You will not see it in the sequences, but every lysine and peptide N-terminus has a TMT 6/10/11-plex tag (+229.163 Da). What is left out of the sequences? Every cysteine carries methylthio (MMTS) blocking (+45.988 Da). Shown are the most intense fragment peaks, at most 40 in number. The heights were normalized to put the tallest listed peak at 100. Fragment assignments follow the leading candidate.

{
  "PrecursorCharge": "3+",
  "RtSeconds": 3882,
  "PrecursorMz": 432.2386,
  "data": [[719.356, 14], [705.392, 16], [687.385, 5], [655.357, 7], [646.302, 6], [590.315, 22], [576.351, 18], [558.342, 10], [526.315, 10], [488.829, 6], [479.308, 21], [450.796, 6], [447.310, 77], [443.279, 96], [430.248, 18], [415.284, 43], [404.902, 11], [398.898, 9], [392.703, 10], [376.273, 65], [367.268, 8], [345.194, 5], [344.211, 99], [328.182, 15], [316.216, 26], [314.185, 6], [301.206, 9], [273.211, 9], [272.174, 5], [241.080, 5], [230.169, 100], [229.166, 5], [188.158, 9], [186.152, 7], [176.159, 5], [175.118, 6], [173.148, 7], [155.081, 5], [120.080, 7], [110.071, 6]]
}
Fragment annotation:
m/z 230.17: cleaved tag
m/z 316.22: a1
m/z 344.21: b1
m/z 376.27: y1
m/z 415.28: a2
m/z 443.28: b2
m/z 447.31: y2
m/z 526.32: b3-CH4SO
m/z 558.34: y3-H2O
m/z 576.35: y3
m/z 590.32: b3
m/z 655.36: b4-CH4SO
m/z 687.39: y4-H2O
m/z 705.39: y4
m/z 719.36: b4
Putative IDs:
1) NVM(ox)EEAK - near certain
Modified residues: oxidation on M3; Mass error: -5.0 ppm; Explained intensity: 75%; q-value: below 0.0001; Precursor neutral mass: 1293.694 Da; Residues the ladder does not order: none

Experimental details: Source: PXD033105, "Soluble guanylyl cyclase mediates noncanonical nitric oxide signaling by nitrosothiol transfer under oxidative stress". Organisms in this study: Mus musculus and Rattus norvegicus. Proteins digested with trypsin, TMT 10-plex labelled, pooled, high-pH RP fractionated; biotinylated (formerly S-nitrosated) peptides enriched by avidin affinity; nano-LC C18 on Orbitrap, data-dependent CID MS/MS. Peptides were generated by digestion with trypsin. The data come from Q Exactive HF.